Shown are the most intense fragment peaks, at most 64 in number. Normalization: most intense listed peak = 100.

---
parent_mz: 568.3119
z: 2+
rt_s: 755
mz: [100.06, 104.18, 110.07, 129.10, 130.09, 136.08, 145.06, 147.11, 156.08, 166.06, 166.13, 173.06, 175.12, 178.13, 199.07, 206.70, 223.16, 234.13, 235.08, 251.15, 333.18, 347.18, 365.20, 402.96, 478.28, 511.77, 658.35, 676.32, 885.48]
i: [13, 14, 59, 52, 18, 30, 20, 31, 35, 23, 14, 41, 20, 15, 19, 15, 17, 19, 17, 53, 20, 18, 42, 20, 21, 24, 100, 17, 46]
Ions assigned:
* 147.11 = y1
* 333.18 = y3
* 658.35 = y6
* 885.48 = y8
* 511.77 = y9++
* 251.15 = b2
* 365.20 = b3
* 478.28 = b4
* 129.10 = y1-H2O
* 130.09 = y1-NH3
* 347.18 = b3-H2O
* 223.16 = a2
* 110.07 = imm(H)
Top hit: LHNIPVEGEK - 99%
Mods: none | Calculated monoisotopic mass: 1134.6033 Da | Precursor error: +5.2 ppm | Bonds covered: 6 of 9 | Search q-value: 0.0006 | Protein match: Glutamyl-tRNA(Gln) amidotransferase subunit F, mitochondrial (GTF1, P53260) | Observed mass: 1134.609 Da

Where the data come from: Origin (species): Saccharomyces cerevisiae. Conditions of this sample: material: mitochondria; genotype: fmp40 deletion; method: Orbitrap Exploris 480, DDA positive mode. The enzyme used for digestion was trypsin. Fragmentation mode: HCD.